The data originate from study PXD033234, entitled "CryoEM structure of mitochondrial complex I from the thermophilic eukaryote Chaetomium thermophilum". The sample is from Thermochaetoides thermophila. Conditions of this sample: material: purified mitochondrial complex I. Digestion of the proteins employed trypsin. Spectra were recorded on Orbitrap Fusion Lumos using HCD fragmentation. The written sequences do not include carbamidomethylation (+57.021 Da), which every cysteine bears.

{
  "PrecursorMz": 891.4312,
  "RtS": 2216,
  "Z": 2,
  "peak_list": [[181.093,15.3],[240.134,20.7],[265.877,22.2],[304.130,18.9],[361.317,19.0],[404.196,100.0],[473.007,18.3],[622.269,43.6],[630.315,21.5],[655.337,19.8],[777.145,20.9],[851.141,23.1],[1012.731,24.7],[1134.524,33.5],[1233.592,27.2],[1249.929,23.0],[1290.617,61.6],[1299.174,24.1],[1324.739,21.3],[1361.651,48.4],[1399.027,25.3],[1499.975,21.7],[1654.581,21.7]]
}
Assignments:
ion	m/z
y3 +PCK	404.196
y5 +SM	622.269
y10	1134.524
y11 +V	1233.592
y12 +G	1290.617
y13 +A	1361.651
b3-H2O	240.134
Proposed sequence: VGTYAGVQDVAVSMPCK (confidence 90%)
PTMs: only the fixed ones
Monoisotopic mass: 1780.8488 Da
Error: -0.5 ppm
Matched intensity: 50%
Bond coverage: 6 of 16
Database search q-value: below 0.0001
Organism: Chaetomium thermophilum
Observed mass: 1780.848 Da